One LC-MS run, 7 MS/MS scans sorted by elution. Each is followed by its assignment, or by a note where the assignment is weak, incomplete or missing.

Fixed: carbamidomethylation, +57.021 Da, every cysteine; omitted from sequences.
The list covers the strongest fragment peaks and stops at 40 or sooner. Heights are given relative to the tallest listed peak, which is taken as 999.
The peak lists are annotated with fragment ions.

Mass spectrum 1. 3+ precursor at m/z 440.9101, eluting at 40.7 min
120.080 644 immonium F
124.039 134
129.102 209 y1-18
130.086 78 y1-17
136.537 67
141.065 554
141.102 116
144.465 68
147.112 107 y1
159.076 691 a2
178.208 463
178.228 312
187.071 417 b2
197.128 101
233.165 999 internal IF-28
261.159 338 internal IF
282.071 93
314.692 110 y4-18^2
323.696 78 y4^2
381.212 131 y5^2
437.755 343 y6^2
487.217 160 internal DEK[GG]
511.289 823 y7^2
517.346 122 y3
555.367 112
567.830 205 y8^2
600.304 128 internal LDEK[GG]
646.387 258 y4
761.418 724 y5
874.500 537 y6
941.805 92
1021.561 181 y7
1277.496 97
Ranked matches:
#1 GEIFLDEK[GG]KK (prob. 80%)
#2 GEIFLDEKK[GG]K (prob. 20%)
These differ only in where the modification sits.
Source protein: Peroxiredoxin-like 2A (PRXL2A, Q9BRX8)

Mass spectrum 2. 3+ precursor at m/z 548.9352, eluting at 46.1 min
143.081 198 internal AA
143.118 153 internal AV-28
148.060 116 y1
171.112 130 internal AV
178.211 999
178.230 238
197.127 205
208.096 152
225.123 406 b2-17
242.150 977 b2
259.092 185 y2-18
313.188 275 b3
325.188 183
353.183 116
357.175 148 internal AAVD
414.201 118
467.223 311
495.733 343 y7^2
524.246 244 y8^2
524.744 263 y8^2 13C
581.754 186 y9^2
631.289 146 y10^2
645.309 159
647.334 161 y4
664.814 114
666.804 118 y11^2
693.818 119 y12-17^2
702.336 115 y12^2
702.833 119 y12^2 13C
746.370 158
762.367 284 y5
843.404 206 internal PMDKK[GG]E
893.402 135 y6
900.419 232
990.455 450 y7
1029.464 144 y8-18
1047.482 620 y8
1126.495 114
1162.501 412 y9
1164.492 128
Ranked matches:
#1 LQAAVDGPMDKK[GG]EE (prob. 55%)
#2 LQAAVDGPMDK[GG]KEE (prob. 45%)
These differ only in where the modification sits.
Source protein: B-cell receptor-associated protein 31 (BCAP31, P51572)

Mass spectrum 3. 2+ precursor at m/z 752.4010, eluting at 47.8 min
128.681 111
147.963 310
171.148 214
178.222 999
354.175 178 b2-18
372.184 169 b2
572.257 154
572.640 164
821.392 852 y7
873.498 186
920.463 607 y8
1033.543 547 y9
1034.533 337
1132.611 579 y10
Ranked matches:
#1 EK[GG]VLVTTNVCAR (prob. 90%)

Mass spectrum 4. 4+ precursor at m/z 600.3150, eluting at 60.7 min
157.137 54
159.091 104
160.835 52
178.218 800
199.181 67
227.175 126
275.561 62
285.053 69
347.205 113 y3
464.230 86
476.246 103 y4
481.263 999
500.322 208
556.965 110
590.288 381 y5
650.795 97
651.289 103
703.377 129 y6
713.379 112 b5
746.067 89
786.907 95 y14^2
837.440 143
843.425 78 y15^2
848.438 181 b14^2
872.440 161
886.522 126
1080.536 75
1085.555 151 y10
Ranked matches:
#1 YGLK[GG]HLTEEKPDGLINEATR (prob. 80%)
#2 YGLKHLTEEK[GG]PDGLINEATR (prob. 10%)
These differ only in where the modification sits.

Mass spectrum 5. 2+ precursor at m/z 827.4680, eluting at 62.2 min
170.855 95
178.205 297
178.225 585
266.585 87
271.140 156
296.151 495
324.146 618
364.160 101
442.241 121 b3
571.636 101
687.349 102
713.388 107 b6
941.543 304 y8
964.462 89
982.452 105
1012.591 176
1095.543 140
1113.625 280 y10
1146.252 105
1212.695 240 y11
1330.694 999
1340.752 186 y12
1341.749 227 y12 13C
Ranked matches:
#1 AK[GG]QVTAPELNSIIR (prob. 90%)
Source protein: TLE family member 5 (TLE5, Q08117)

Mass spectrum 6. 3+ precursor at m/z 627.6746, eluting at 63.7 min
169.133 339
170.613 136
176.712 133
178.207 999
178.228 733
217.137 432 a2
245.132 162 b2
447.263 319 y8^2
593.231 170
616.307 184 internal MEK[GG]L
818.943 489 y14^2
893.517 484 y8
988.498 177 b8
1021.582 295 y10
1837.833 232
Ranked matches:
#1 LMMEK[GG]LGAPQTHLGLK (prob. 60%)

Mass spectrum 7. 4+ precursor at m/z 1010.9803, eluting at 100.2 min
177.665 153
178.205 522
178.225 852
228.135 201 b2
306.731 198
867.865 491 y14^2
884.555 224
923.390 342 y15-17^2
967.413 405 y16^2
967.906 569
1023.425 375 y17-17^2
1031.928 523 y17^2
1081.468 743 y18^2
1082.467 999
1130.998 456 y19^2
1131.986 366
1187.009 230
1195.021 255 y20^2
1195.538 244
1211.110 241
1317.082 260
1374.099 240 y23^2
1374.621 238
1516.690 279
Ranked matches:
#1 NLLTDVLLESPVDGWQVVEAQGEDNMETEHGSK[GG]MR (prob. 60%)

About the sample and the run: The sample is from Homo sapiens. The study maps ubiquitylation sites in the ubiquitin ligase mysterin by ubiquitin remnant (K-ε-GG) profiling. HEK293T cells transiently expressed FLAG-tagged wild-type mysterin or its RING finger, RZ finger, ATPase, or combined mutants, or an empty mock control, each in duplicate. Sample details: strain: HEK293T; material: cells; genotype: mysterin RING finger mutant (H4014N) overexpression; extract: K-ε-GG ubiquitin remnant peptide enrichment. enzyme=trypsin. MS2 spectra: HCD, acquired on Orbitrap Fusion Lumos.